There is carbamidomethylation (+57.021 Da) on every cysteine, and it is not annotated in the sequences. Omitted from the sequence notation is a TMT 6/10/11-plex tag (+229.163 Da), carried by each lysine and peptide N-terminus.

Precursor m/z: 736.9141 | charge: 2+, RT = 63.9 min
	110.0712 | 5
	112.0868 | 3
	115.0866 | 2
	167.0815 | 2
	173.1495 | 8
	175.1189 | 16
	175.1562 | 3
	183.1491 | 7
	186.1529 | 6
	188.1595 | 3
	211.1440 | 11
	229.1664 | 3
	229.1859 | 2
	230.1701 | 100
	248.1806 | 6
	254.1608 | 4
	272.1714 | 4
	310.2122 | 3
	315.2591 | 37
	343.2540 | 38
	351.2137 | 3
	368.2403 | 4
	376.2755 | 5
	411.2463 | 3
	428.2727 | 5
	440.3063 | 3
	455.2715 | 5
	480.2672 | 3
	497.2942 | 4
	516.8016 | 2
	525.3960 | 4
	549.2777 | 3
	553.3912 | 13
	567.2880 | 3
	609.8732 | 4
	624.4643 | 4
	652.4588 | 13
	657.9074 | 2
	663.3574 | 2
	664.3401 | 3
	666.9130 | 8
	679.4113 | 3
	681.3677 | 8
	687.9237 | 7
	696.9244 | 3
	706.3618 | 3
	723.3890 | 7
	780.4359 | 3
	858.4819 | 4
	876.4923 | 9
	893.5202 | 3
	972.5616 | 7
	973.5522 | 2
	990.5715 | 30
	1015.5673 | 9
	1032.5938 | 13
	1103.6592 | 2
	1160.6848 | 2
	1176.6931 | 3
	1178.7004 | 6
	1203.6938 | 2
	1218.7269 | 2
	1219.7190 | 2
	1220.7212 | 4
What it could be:
#1 LPLVPES[Phospho]PRR [98%]
Modified residues: phosphorylation on S7 | Calculated monoisotopic mass: 1471.8115 Da | Precursor mass error: +1.5 ppm | Bonds covered: 6 of 9 | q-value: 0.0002 | Protein: Zinc finger C3HC-type protein 1 (ZC3HC1, Q86WB0) | Location: 315-324 | Protein's organism: Homo sapiens | Measured neutral mass: 1471.814 Da | Order taken from the database: P5-S7, P8-R9
Annotation:
ion	m/z
y1	175.1189
y3	428.2727
b1	343.2540
b2	440.3063
b3	553.3912
b4	652.4588
y3-NH3	411.2463
y4-H3PO4	497.2942
y6-H3PO4	723.3890
y9-H3PO4	1032.5938
y9-H3PO4²⁺	516.8016
a1	315.2591
a3	525.3960
a4	624.4643
p-H3PO4²⁺	687.9237
PLV internal	310.2122
imm. R-NH3	112.0868
intact tag	230.1701

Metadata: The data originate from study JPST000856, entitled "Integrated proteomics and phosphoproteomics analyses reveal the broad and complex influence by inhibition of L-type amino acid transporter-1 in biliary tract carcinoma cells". The sample was obtained from Homo sapiens. Sample details: strain: HuCCT1; material: biliary tract cancer cells; extract: IMAC phosphopeptide enrichment. Peptides were produced with trypsin as the protease. Measurements were performed with Q Exactive as the instrument.